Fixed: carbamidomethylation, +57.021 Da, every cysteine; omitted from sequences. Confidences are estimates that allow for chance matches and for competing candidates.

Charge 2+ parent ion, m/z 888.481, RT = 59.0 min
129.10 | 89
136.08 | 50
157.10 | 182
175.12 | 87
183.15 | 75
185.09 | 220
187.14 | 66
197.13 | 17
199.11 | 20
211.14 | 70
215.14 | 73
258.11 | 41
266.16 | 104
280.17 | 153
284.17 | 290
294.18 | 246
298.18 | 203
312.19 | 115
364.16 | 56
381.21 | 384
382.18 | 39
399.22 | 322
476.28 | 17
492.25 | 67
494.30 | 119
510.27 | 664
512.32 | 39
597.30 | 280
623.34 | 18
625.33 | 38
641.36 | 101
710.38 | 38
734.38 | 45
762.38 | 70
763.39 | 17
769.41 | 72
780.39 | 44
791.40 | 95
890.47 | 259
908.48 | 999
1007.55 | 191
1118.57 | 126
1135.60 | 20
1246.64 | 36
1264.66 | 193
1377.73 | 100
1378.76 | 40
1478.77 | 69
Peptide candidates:
1. SPLTLEQVPTLSPEHK (very high)
Share of listed intensity explained: 90% | Measured neutral mass: 1774.947 Da | Order not shown by the fragments: S1-P2, P9-T10, P13-E14, H15-K16
Annotated peaks: 129.10 y1-H2O | 157.10 a2 | 183.15 internal-PL-CO | 185.09 b2 | 187.14 internal-LT-CO | 197.13 internal-VP | 199.11 internal-PT | 211.14 internal-PL | 215.14 internal-LT | 258.11 internal-EQ | 266.16 y2-H2O | 280.17 b3-H2O | 284.17 y2 | 294.18 internal-PLT-H2O | 298.18 b3 | 312.19 internal-PLT | 364.16 internal-PEH | 381.21 b4-H2O | 399.22 b4 | 492.25 y4-H2O | 494.30 b5-H2O | 510.27 y4 | 597.30 y5 | 623.34 b6-H2O | 641.36 b6 | 710.38 y6 | 769.41 b7 | 890.47 y8-H2O | 908.48 y8 | 1007.55 y9 | 1118.57 y10-NH3 | 1135.60 y10 | 1246.64 y11-H2O | 1264.66 y11 | 1377.73 y12

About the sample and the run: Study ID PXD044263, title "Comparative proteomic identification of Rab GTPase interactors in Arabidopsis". This one is from Arabidopsis thaliana. Conditions of this sample: strain: Col-0; material: roots; treatment: naphthyl acetic acid; dose: 5 µM; time: 3 days after treatment (17 days growth); medium: 0.3x Murashige and Skoog, 1% sucrose, liquid; extract: anti-GFP co-immunoprecipitation of crosslinked microsomes. enzyme=trypsin. Spectra were acquired on Q Exactive.